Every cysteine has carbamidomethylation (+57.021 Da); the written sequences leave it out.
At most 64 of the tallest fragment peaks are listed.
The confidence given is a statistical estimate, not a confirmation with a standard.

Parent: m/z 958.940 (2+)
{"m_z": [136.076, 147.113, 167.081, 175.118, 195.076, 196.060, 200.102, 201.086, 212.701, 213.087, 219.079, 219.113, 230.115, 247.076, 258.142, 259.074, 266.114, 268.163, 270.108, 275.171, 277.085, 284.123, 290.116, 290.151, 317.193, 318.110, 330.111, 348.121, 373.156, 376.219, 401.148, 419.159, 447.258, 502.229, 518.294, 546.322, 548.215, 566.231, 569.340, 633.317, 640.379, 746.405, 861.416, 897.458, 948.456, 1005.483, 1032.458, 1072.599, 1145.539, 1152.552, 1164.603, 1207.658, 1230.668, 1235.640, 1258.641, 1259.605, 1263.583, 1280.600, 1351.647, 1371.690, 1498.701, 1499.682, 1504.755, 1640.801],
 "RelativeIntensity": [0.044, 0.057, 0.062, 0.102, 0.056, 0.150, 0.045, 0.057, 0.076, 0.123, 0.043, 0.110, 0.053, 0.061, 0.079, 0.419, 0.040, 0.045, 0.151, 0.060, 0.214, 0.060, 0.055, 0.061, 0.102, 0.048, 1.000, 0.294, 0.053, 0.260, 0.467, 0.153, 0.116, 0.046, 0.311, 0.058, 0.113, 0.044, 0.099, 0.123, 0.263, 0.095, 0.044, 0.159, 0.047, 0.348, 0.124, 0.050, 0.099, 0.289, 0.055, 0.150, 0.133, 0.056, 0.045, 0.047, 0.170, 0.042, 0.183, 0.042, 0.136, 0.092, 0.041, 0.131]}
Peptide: EM[Oxidation]AAFAQFGSDLDAATQK
Reliability: 99%
PTMs: oxidation on M2
Calculated monoisotopic mass: 1915.8622 Da
Explained intensity: 69%
Order not shown by the fragments: E1-M2
Matched peaks:
147.11,y(1)
275.17,y(2)
376.22,y(3)
447.26,y(4)
518.29,y(5)
633.32,y(6)
746.41,y(7)
861.42,y(8)
948.46,y(9)
1005.48,y(10)
1152.55,y(11)
1280.60,y(12)
1351.65,y(13)
1498.70,y(14)
1640.80,y(16)
277.09,b(2)
348.12,b(3)
419.16,b(4)
566.23,b(5)
258.14,y(2)-17
1263.58,y(12)-17
213.09,b(2)-64
259.07,b(2)-18
284.12,b(3)-64
330.11,b(3)-18
401.15,b(4)-18
502.23,b(5)-64
548.22,b(5)-18
200.10,AQ internal
219.08,M[Oxidation]A internal
219.11,AF internal
230.12,TQ internal
290.12,M[Oxidation]AA internal
290.15,AAF internal

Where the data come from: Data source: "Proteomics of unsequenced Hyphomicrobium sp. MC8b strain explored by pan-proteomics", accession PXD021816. The sample was sourced from Hyphomicrobium sp. MC8b. Sample conditions: strain: MC8b; material: cells; medium: mineral minimal medium; time: exponential phase; genome: PRJEB40967. Proteins were subjected to digestion with trypsin. Acquired on Q Exactive HF.